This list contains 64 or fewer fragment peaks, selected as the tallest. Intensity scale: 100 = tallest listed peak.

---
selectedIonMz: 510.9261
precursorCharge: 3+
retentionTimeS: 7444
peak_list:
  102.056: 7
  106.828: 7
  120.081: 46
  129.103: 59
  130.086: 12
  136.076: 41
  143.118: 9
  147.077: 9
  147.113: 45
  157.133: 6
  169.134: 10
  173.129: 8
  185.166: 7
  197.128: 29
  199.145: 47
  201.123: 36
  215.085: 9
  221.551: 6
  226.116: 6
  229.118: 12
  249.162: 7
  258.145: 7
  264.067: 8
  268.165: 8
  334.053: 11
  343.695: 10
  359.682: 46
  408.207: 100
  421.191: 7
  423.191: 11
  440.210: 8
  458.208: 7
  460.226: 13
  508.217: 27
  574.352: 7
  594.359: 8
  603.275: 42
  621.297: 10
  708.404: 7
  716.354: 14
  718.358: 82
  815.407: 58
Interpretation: QDPVYIPPISC[+57.0215]NK
Chance of being right: 99%
Alternatives: none found
Mass error: +1.1 ppm
Matched intensity: 72%
Bonds covered: 8 of 12
Protein match: Plakophilin-1 (PKP1, Q13835)
Location: 210-222
Residues whose order the peaks leave open: Q1-V4, C11-N12
Ion assignments: 129.10 = y1-H2O | 130.09 = y1-NH3 | 136.08 = Imm-Y | 147.11 = y1 | 169.13 = int. PV-CO | 173.13 = int. IS-CO | 197.13 = int. PV | 201.12 = int. IS | 359.68 = y6²⁺ | 408.21 = y7²⁺ | 421.19 = y3 | 423.19 = b4-NH3 | 440.21 = b4 | 458.21 = int. PISC[+57.0215] | 508.22 = y4 | 603.28 = b5 | 621.30 = y5 | 716.35 = b6 | 718.36 = y6 | 815.41 = y7

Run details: Source species: Homo sapiens. Sample conditions: material: colorectal tissue, microdissected cells (FFPE); clinical group: adenoma. The proteins underwent trypsin digestion. Fragmentation technique: HCD.